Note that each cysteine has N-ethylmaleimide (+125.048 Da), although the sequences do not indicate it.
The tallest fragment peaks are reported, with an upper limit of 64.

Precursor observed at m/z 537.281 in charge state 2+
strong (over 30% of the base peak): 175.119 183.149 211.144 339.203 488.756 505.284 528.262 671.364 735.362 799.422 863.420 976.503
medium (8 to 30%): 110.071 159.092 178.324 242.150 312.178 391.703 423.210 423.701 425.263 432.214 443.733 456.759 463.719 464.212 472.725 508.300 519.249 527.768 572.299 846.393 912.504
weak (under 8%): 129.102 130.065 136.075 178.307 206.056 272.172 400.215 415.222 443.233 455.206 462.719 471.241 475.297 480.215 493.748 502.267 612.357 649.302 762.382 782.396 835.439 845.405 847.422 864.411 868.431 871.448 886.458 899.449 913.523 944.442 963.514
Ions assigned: {"y1 +R": 175.119, "y2 +H": 312.178, "y3 +L": 425.263, "y4 +M[Oxidation]": 572.299, "y5 +Y": 735.362, "y6 +Q": 863.420, "y6²⁺": 432.214, "y7 +L": 976.503, "y7²⁺": 488.756, "b2 +PL": 211.144, "b3 +Q": 339.203, "b4 +Y": 502.267, "b5 +M[Oxidation]": 649.302, "b6 +L": 762.382, "b7 +H": 899.449, "y4-CH4SO": 508.300, "y5-CH4SO": 671.364, "y6-CH4SO": 799.422, "y6-NH3": 846.393, "y6-CH4SO²⁺": 400.215, "y6-NH3²⁺": 423.701, "y7-CH4SO": 912.504, "y7-CH4SO²⁺": 456.759, "a2": 183.149, "a7": 871.448, "p-CH4SO²⁺": 505.284, "internal LQ": 242.150, "immonium H": 110.071, "immonium Y": 136.075}
Assignment: PLQYM[Oxidation]LHR [very strong]
Mods: oxidation on M5; Monoisotopic mass: 1072.5488 Da; Intensity explained: 71%; Backbone bonds with an ion: 7 of 7; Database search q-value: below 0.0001; Cleavage: one end was not made by the enzyme

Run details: The study covers Yarrowia lipolytica and Rhodotorula toruloides. Conditions of this sample: strain: IFO0880; material: cells; method: label-free data-dependent acquisition, Orbitrap Fusion Lumos. The digestion used trypsin. Acquired with HCD fragmentation.